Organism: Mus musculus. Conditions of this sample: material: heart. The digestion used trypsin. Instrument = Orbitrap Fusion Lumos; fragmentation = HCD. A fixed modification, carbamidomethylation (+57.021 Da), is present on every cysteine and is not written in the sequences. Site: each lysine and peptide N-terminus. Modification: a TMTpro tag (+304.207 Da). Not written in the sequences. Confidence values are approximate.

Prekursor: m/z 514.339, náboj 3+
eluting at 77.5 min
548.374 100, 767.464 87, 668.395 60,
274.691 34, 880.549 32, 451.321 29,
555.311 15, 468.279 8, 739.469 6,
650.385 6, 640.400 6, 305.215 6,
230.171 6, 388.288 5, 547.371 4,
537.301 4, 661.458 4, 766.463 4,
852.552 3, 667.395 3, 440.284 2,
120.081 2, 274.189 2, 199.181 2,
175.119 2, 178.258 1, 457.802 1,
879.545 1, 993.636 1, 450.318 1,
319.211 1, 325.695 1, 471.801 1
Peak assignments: y1+ +K 451.32 | y2+ +P 548.37 | y2++ 274.69 | y3+ +I 661.46 | b1+ +Y 468.28 | b2+ +S 555.31 | b3+ +L 668.40 | b4+ +V 767.46 | b5+ +I 880.55 | b6+ +I 993.64 | b2-H2O+ 537.30 | b3-H2O+ 650.39 | a1+ 440.28 | a3+ 640.40 | a4+ 739.47 | a5+ 852.55 | cleaved tag 305.22
Peptide call: YSLVIIPK
Estimated confidence: high, 99%
Mods: only the fixed ones; Explained intensity: 92%; Cleavages seen: 7 of 7; Organism: Mus musculus; Measured neutral mass: 1539.995 Da